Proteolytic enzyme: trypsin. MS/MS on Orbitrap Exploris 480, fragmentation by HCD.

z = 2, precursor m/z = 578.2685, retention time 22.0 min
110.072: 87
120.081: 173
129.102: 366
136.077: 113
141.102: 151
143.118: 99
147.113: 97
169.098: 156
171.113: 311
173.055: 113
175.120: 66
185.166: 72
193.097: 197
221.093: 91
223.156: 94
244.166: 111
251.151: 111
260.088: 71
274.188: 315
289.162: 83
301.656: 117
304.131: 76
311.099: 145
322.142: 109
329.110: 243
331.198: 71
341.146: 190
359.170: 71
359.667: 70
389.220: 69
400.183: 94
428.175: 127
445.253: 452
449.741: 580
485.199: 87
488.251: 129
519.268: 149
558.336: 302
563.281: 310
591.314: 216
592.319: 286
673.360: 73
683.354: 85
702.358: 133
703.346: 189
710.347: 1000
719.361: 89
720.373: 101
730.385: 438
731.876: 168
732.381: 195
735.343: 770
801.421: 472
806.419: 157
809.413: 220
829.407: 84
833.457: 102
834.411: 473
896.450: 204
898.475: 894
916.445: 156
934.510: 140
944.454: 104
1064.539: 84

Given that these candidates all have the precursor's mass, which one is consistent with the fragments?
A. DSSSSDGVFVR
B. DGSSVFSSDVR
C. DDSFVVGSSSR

B (DGSSVFSSDVR). Compare the matched b and y ions: 2 for A, 9 for B and 1 for C.

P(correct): 0.99
Fragment ions: 120.081 (imm. F), 173.055 (b(2)), 175.120 (y(1)), 260.088 (b(3)), 274.188 (y(2)), 304.131 (internal FSS-18), 322.142 (internal FSS), 329.110 (b(4)-18), 389.220 (y(3)), 428.175 (b(5)-18), 563.281 (y(5)), 710.347 (y(6)), 809.413 (y(7)), 896.450 (y(8))
Likely interfering peptide: HIGPNTDVPAGDIGVGGR [z=3] - 251.151 (b(2)), 289.162 (y(3)), 445.253 (y(5)), 519.268 (b(5)), 558.336 (y(6)), 673.360 (y(7)), 730.385 (y(8)), 735.343 (b(7)), 801.421 (y(9)), 834.411 (b(8)), 898.475 (y(10))